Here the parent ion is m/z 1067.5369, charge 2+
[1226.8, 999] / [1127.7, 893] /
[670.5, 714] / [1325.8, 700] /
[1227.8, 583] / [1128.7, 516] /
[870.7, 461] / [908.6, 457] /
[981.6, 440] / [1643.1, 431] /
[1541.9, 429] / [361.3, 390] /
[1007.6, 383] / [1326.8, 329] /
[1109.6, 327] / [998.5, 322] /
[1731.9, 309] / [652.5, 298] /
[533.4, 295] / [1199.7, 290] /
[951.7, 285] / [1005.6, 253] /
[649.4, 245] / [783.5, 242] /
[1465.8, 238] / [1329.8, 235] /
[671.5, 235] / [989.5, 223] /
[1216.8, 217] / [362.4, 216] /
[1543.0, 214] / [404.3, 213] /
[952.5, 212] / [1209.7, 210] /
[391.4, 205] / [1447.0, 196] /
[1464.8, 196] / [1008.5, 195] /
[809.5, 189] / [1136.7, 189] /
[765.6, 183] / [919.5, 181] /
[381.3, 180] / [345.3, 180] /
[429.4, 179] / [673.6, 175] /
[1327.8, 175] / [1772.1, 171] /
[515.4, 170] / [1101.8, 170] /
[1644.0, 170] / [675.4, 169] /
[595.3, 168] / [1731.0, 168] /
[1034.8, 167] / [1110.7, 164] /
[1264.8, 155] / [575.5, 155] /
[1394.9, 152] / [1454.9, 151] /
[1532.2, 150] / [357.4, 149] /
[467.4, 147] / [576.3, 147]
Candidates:
  SKEFTSEVVEQSIHESIGK, 0.99
PTMs: none; Error: +0.1 ppm; Share of listed intensity explained: 64%; Cleavages seen: 13 of 18; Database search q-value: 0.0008; Neutral mass: 2133.059 Da
Annotated peaks:
[1226.8, 999] <y11> / [1127.7, 893] <y10> /
[670.5, 714] <y6> / [1325.8, 700] <y12> /
[1227.8, 583] <y11 iso1> / [1128.7, 516] <y10 iso1> /
[870.7, 461] <y8> / [908.6, 457] <b8> /
[981.6, 440] <y9-NH3> / [1643.1, 431] <y15> /
[1541.9, 429] <y14> / [361.3, 390] <unassigned> /
[1007.6, 383] <b9> / [1326.8, 329] <y12 iso1> /
[1109.6, 327] <unassigned> / [998.5, 322] <y9> /
[1731.9, 309] <unassigned> / [652.5, 298] <y6-H2O or a6> /
[533.4, 295] <y5> / [1199.7, 290] <unassigned> /
[951.7, 285] <unassigned> / [1005.6, 253] <unassigned> /
[649.4, 245] <unassigned> / [783.5, 242] <y7> /
[1465.8, 238] <unassigned> / [1329.8, 235] <unassigned> /
[671.5, 235] <y6 iso1> / [989.5, 223] <b9-H2O> /
[1216.8, 217] <unassigned> / [362.4, 216] <unassigned> /
[1543.0, 214] <y14 iso1> / [404.3, 213] <y4> /
[952.5, 212] <unassigned> / [1209.7, 210] <y11-NH3> /
[391.4, 205] <unassigned> / [1447.0, 196] <unassigned> /
[1464.8, 196] <b13> / [1008.5, 195] <b9 iso1> /
[809.5, 189] <b7> / [1136.7, 189] <b10> /
[765.6, 183] <unassigned> / [919.5, 181] <unassigned> /
[381.3, 180] <unassigned> / [345.3, 180] <b3> /
[429.4, 179] <unassigned> / [673.6, 175] <unassigned> /
[1327.8, 175] <unassigned> / [1772.1, 171] <unassigned> /
[515.4, 170] <y5-H2O> / [1101.8, 170] <unassigned> /
[1644.0, 170] <y15 iso1> / [675.4, 169] <unassigned> /
[595.3, 168] <unassigned> / [1731.0, 168] <b15> /
[1034.8, 167] <unassigned> / [1110.7, 164] <unassigned> /
[1264.8, 155] <b11> / [575.5, 155] <b5-H2O> /
[1394.9, 152] <unassigned> / [1454.9, 151] <y13> /
[1532.2, 150] <unassigned> / [357.4, 149] <unassigned> /
[467.4, 147] <unassigned> / [576.3, 147] <unassigned>

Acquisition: Organism(s): Gallus gallus. Proteins were digested with trypsin. MS/MS acquired on LTQ Orbitrap Velos. Expect fragment mass errors of up to 0.5 m/z.